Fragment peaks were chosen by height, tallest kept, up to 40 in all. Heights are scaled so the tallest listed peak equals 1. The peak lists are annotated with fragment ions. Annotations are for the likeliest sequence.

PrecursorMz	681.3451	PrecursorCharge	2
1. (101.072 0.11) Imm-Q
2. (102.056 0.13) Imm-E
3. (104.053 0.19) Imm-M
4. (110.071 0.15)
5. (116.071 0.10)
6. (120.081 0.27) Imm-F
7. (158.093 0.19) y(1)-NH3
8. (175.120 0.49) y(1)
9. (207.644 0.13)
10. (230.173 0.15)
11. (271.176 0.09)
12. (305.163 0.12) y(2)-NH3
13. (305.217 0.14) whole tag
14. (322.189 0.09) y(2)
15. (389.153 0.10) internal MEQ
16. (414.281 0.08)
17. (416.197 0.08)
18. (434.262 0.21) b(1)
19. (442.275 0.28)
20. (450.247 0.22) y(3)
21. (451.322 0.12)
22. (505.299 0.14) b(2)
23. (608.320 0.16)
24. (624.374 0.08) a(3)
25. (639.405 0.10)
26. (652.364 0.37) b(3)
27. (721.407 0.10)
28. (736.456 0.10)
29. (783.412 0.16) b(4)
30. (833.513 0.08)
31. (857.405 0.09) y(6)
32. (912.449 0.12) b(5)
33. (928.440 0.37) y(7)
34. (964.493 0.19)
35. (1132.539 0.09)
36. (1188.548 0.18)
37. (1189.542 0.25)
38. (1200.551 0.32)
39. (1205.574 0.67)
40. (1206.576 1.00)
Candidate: [TMTpro]-EAFMEQFR - 90%
Mass error: -1.0 ppm | Share of listed intensity explained: 45% | Bonds covered: 7 of 7 | Organism: Mus musculus | Neutral mass: 1360.676 Da
Probably co-isolated: [TMTpro]-ESSLQDMLPPSTK[TMTpro], 3+, precursor 681.04. Ions: y(1) 451.322, y(3) 639.405, b(4) 721.407, y(4) 736.456, y(5) 833.513, b(6) 964.493

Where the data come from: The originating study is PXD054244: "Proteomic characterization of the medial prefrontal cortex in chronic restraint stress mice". Source organism: Mus musculus. The sample: material: medial prefrontal cortex. Proteins were digested with trypsin. Instrument for these spectra: Orbitrap Fusion Lumos.